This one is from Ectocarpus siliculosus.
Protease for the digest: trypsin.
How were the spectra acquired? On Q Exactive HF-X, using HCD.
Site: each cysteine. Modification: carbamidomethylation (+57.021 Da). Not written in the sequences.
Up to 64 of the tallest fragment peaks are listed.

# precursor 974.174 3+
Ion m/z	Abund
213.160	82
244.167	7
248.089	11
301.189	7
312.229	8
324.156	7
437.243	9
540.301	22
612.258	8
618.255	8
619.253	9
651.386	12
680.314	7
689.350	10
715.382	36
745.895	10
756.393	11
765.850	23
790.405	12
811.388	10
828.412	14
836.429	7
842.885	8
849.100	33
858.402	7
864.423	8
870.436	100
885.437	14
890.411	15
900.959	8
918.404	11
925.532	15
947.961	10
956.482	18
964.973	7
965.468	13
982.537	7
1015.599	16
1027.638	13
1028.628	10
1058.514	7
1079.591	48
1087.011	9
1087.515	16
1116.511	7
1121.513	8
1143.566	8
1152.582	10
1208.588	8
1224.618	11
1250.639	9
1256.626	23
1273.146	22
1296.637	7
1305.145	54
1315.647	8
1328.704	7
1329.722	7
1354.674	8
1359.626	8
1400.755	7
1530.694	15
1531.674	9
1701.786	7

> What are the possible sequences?
IVVPPELGYVEGCK[Methyl]DGNPGPIPM[Oxidation]GLGPK
Confidence in the match: confident
Competing matches: -

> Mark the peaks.
y25+++ at 870.436, b2+ at 213.160, y25++ at 1305.145, y11+ at 1079.591, y7+ at 715.382, y24++ at 1256.626, y25-CH4SO++ at 1273.146, y11++ at 540.301, y11-CH4SO+ at 1015.599, y21++ M+1 at 1087.515, y9+ at 925.532, y7-CH4SO+ at 651.386, y24-CH4SO++ at 1224.618, y15-NH3++ at 745.895, internal PPEL at 437.243, y13+ at 1250.639, y21++ at 1087.011, y22++ at 1143.566, y26++ at 1354.674, b3+ at 312.229, b16++ at 864.423, internal PPE at 324.156, y10+ at 982.537, y20++ at 1058.514, y25-NH3++ at 1296.637, y3+ at 301.189, y2+ at 244.167